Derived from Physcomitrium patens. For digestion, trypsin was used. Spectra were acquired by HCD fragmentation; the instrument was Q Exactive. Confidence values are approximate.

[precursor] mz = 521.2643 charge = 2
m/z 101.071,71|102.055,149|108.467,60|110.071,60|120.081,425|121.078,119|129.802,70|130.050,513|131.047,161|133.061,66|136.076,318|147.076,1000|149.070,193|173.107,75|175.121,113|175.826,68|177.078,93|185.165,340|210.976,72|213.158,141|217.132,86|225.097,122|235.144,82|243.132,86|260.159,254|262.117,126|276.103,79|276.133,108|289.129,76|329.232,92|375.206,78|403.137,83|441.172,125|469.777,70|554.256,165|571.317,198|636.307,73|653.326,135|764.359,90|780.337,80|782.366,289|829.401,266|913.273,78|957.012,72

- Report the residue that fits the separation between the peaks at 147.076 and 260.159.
  Between the peaks lies a gap of 113.083, matching leucine or isoleucine (L/I), for which the residue mass is 113.084.

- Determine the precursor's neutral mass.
  Taking the proton mass 1.00728 off the m/z and then multiplying by 2 gives 1040.514 Da.

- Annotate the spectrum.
  147.076	y1
260.159	y2
225.097	b2
441.172	b4
554.256	b5
653.326	b6
782.366	b7
130.050	y1-NH3
243.132	y2-NH3
764.359	b7-H2O
185.165	int LV-CO
213.158	int LV
101.071	immonium Q
102.055	immonium E
110.071	immonium H

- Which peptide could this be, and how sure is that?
  SHSELVELQ (confidence 99%)

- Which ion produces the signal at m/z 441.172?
  Ion b4 is the peak at m/z 441.172: the first 4 residues (SHSE), charge 1+.

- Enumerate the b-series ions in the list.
  b2, b4, b5, b6 and b7.

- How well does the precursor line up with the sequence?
  The mass error is +0.2 ppm, as the calculated m/z is 521.2642.